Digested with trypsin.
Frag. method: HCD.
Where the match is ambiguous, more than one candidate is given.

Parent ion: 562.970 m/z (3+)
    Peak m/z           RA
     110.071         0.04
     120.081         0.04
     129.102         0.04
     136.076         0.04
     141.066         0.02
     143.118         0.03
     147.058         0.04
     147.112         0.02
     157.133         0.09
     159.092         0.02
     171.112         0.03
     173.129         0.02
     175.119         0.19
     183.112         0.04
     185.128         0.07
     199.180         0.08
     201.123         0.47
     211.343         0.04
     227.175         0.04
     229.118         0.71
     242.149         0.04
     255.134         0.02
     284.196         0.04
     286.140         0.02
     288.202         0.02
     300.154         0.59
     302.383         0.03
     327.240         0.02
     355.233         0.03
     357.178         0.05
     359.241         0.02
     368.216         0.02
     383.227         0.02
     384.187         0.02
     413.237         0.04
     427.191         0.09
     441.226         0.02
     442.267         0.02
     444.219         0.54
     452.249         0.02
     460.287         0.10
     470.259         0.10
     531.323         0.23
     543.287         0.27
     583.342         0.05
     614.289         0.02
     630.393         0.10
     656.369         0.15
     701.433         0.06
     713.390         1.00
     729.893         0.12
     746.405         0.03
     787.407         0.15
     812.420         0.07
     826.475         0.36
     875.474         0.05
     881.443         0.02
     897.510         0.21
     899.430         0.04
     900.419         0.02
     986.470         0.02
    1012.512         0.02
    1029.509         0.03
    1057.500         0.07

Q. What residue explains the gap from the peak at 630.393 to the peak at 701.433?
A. Gap of 71.040 observed, consistent with residue mass 71.037 for alanine (A).

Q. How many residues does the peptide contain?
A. 15 amino acid residues.

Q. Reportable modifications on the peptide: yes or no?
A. Yes, namely propionamide on C8.

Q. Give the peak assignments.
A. 175.119 -> y(1) | 288.202 -> y(2) | 359.241 -> y(3) | 460.287 -> y(4) | 531.323 -> y(5) | 630.393 -> y(6) | 701.433 -> y(7) | 875.474 -> y(8) | 729.893 -> y(13)²⁺ | 787.407 -> y(14)²⁺ | 229.118 -> b(2) | 614.289 -> b(5) | 357.178 -> b(6)²⁺ | 812.420 -> b(7) | 986.470 -> b(8) | 1057.500 -> b(9) | 201.123 -> a(2) | 1029.509 -> a(9) | 242.149 -> int AVA

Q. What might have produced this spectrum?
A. IDNDRVVC[Propionamide]AVATALR
Probability: 90%

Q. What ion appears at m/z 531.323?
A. m/z 531.323 is assigned as y(5), that is, the last 5 residues (ATALR), charge 1+.

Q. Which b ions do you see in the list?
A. b2, b5, b6, b7, b8 and b9.

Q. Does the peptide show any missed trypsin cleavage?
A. 1, on the C-terminal side of R5.